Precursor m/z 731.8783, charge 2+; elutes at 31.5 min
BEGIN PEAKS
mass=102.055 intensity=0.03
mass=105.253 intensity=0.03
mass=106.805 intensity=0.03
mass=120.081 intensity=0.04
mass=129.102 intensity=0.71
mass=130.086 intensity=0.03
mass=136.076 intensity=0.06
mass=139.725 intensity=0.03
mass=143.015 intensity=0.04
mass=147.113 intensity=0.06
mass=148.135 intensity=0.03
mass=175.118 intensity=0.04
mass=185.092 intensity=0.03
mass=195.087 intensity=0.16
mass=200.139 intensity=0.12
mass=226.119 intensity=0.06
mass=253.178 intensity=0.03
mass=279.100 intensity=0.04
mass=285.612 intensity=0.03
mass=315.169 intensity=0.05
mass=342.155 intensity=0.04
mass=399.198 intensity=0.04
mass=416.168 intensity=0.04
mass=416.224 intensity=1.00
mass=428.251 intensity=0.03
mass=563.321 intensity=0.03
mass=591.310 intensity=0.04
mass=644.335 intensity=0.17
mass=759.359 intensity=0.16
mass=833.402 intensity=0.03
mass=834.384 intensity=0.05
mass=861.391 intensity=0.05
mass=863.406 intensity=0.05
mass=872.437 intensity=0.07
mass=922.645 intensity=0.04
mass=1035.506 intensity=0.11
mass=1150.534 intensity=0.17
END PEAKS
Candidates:
#1 IAKDYLDLDPSGR | 99%
Monoisotopic mass: 1461.7464 Da; Error: -2.9 ppm; Share of listed intensity explained: 55%; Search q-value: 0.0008; Protein's organism: Salmo salar; Neutral mass: 1461.742 Da; Stretches of unproven order: I1-K3, L8-D9, P10-G12
Explained peaks:
  175.12 y1
  416.22 y4
  644.34 y6
  759.36 y7
  872.44 y8
  1035.51 y9
  1150.53 y10
  428.25 b4
  591.31 b5
  399.20 y4-17
  563.32 a5
  185.09 int PS
  200.14 int AK
  136.08 Imm-Y

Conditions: Sample source (organism): Salmo salar. Sample conditions: material: skin mucus; time: 7 weeks of feeding. The digestion used trypsin. Acquisition: HCD on Q Exactive.